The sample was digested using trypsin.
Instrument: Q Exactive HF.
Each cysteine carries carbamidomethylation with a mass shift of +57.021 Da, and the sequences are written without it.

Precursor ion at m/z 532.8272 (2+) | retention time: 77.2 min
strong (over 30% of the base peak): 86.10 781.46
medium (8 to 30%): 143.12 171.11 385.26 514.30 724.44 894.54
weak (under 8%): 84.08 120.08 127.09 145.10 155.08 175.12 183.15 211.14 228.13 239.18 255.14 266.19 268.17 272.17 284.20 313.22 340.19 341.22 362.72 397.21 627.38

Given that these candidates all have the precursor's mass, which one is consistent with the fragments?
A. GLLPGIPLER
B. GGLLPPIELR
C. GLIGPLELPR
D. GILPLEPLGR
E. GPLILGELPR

C
Compare the matched b and y ions: 7 for A, 6 for B, 12 for C, 5 for D and 6 for E.

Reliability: 85%
Lower-ranked matches: GLIGPIELPR (prob. 10%)
Matched peaks (best match): immonium L/I 86.10, int GP-CO 127.09, a2 143.12, int GP 155.08, b2 171.11, y1 175.12, int PL-CO 183.15, int PL 211.14, y2-NH3 255.14, b3-H2O 266.19, int IGP 268.17, y2 272.17, b3 284.20, a4 313.22, int PLE 340.19, b4 341.22, y6++ 362.72, y3 385.26, int GPLE 397.21, y4 514.30, y5 627.38, y6 724.44, y7 781.46, y8 894.54